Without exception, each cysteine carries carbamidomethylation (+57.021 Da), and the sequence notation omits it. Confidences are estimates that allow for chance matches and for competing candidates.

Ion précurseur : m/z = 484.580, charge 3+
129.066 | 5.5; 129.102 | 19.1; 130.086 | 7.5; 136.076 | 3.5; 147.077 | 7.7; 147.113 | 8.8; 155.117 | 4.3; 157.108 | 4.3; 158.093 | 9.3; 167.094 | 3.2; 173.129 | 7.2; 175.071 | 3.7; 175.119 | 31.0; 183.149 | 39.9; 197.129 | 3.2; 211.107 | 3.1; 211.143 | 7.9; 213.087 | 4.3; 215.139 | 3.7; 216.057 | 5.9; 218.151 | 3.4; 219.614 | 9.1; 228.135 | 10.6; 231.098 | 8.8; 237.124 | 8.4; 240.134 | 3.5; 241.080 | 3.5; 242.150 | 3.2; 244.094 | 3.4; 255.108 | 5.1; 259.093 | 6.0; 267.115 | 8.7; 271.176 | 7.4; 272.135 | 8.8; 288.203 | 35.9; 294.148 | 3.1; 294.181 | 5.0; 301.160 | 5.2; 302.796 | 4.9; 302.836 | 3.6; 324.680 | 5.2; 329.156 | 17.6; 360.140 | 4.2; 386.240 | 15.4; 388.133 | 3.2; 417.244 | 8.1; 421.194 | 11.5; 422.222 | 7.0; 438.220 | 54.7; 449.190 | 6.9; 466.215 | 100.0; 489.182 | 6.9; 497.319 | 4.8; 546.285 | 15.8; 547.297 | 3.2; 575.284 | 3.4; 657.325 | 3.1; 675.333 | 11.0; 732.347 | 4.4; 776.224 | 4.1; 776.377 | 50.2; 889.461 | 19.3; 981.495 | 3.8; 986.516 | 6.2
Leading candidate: RDGHPLTEEEIR
How sure: 0.99
Mods: none | Theoretical neutral mass: 1450.7165 Da | Share of listed intensity explained: 70% | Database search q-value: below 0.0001 | Measured neutral mass: 1450.718 Da
Fragment ions: 466.22 [b4] | 438.22 [a4] | 776.38 [y6] | 183.15 [int. PL-CO] | 288.20 [y2] | 175.12 [y1] | 889.46 [y7] | 329.16 [b3] | 546.29 [y4] | 675.33 [y5] | 158.09 [y1-NH3] | 272.14 [b2] | 231.10 [int. TE] | 417.24 [y3] | 211.14 [int. PL] | 271.18 [y2-NH3] | 489.18 [int. TEEE] | 449.19 [b4-NH3] | 986.52 [y8] | 259.09 [int. EE] | 301.16 [a3] | 255.11 [b2-NH3] | 213.09 [int. TE-H2O] | 157.11 [y1-H2O] | 360.14 [int. TEE] | 215.14 [int. LT] | 241.08 [int. EE-H2O] | 388.13 [int. EEE] | 197.13 [int. LT-H2O] | 657.33 [y5-H2O]

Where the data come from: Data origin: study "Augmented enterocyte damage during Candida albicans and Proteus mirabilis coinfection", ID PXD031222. Species in the dataset: Candida albicans and Proteus mirabilis HI4320. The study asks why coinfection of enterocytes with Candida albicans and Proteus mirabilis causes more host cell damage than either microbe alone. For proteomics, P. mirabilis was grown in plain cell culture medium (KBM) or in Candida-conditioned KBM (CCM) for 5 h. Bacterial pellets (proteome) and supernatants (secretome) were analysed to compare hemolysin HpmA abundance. The sample: strain: HI4320; medium: KBM cell culture medium; treatment: none (unconditioned medium); time: 5 h. The digesting enzyme was trypsin. What were the spectra measured on? Q Exactive HF.